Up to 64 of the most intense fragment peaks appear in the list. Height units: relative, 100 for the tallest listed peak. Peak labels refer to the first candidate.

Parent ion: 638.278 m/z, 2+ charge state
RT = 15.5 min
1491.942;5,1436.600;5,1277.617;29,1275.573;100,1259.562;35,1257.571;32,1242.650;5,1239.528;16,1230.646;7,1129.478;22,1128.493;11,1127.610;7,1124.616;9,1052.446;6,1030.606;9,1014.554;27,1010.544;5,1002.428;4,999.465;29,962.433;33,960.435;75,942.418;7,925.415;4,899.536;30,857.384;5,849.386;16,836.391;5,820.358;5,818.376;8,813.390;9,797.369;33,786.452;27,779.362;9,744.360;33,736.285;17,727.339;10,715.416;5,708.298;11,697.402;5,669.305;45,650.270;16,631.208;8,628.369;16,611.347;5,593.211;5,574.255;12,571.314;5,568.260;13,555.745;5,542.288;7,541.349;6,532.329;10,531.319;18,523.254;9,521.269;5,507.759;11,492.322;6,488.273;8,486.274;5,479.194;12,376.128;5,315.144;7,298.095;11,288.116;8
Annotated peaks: 568.260 y4, 669.305 y5, 797.369 y6, 960.435 y7, 479.194 b3, 708.298 b5, 836.391 b6, 999.465 b7, 1128.493 b8, 779.362 y6-H2O, 942.418 y7-H2O, 1129.478 y8-NH3, 818.376 b6-H2O, 555.745 b8-H2O++, 521.269 int YQTK
Shortlist:
  [Acetyl]-SWYQTKYEE [0.75]

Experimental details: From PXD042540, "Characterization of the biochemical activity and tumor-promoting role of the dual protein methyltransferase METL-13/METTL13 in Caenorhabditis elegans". Organism: Caenorhabditis elegans. Digested with Glu-C.